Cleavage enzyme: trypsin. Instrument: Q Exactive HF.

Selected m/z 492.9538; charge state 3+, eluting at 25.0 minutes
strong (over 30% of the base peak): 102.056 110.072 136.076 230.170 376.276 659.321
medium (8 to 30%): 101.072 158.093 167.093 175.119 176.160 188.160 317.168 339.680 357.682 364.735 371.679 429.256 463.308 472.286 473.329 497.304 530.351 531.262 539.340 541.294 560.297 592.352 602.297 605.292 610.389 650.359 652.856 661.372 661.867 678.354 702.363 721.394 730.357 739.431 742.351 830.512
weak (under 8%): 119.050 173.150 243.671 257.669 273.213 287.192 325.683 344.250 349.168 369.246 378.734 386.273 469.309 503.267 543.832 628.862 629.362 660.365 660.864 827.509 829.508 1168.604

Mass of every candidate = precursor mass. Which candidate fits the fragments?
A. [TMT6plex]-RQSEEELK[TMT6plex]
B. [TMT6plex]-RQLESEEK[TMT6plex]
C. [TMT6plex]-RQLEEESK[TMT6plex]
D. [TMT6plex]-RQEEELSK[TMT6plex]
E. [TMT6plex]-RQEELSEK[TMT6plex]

C fits best. Matched b and y ions stand at 3 for A, 5 for B, 7 for C, 4 for D and 4 for E.

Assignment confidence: confident, 99%
Peak annotations:
mz,ion
230.170,cleaved tag
376.276,y1
102.056,E immonium
497.304,b2-17
463.308,y2
101.072,Q immonium
592.352,y3
610.389,b3-17
721.394,y4
739.431,b4-17
378.734,b4^2
386.273,b1
257.669,b2^2